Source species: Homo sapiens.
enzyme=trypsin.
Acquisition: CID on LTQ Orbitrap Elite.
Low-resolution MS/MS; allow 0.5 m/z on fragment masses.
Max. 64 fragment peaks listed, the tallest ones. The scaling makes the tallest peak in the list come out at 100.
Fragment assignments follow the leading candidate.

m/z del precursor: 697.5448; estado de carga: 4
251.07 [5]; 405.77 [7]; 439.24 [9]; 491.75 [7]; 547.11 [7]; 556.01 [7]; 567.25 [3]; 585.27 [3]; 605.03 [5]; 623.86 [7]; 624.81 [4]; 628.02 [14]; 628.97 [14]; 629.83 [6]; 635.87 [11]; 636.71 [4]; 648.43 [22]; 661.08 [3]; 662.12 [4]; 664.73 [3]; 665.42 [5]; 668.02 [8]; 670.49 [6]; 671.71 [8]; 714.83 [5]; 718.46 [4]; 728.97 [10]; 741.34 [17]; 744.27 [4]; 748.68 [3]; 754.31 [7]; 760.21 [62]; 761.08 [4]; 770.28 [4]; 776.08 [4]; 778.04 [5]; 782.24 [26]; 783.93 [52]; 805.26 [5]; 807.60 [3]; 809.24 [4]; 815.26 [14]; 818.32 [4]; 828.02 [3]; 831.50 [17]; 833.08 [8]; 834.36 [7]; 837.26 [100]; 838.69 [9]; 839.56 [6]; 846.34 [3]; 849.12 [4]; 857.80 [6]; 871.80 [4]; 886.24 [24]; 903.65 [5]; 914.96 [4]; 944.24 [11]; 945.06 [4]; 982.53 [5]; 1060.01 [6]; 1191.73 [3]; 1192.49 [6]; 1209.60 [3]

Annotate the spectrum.
m/z 982.53: y10
m/z 635.87: y12²⁺
m/z 728.97: y14²⁺
m/z 741.34: y20³⁺
m/z 760.21: y21³⁺
m/z 783.93: y22³⁺
m/z 837.26: y23³⁺
m/z 886.24: y24³⁺
m/z 439.24: b3
m/z 567.25: b5
m/z 251.07: a2
m/z 648.43: y6-H2O or y18³⁺

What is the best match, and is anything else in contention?
MFC[Carbamidomethyl]AGYDTKQEDAC[Carbamidomethyl]QGDSGGPHVTR
Posterior probability: 99%

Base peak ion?
That peak, m/z 837.26, is y23³⁺: the last 23 residues (CAGYDTKQEDACQGDSGGPHVTR), charge 3+.

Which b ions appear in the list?
b3 and b5.